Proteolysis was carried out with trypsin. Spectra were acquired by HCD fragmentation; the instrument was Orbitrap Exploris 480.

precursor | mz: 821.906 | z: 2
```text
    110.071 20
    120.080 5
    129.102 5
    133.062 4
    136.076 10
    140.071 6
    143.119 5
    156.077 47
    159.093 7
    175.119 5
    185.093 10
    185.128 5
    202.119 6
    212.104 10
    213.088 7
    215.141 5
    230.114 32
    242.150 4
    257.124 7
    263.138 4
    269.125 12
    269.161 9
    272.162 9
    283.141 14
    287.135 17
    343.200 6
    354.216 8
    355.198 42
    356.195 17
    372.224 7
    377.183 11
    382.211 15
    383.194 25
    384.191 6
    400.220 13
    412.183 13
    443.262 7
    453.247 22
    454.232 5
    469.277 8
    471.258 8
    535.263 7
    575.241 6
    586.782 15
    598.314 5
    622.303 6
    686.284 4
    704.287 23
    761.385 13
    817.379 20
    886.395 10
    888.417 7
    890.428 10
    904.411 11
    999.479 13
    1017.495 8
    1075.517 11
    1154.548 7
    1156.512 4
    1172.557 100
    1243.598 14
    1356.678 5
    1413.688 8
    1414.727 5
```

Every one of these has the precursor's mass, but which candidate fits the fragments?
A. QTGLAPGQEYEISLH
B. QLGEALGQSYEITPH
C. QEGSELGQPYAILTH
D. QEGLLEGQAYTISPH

A: QTGLAPGQEYEISLH.

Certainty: 99%
Peak annotations: 110.071 = imm. H, 136.076 = imm. Y, 156.077 = y1, 185.128 = LA internal, 202.119 = a2, 212.104 = b2-H2O, 213.088 = b2-NH3, 230.114 = b2, 242.150 = GLA internal, 269.125 = b3-H2O, 269.161 = y2, 272.162 = TGL internal, 283.141 = PGQ internal, 287.135 = b3, 343.200 = TGLA internal, 356.195 = y3, 372.224 = a4, 382.211 = b4-H2O, 383.194 = b4-NH3, 400.220 = b4, 412.183 = PGQE internal, 443.262 = a5, 453.247 = b5-H2O, 454.232 = b5-NH3, 469.277 = y4, 471.258 = b5, 586.782 = y10(2+), 598.314 = y5, 622.303 = y11(2+), 704.287 = PGQEYE internal, 761.385 = y6, 890.428 = y7, 1075.517 = y9, 1154.548 = y10-H2O, 1172.557 = y10, 1243.598 = y11, 1356.678 = y12, 1413.688 = y13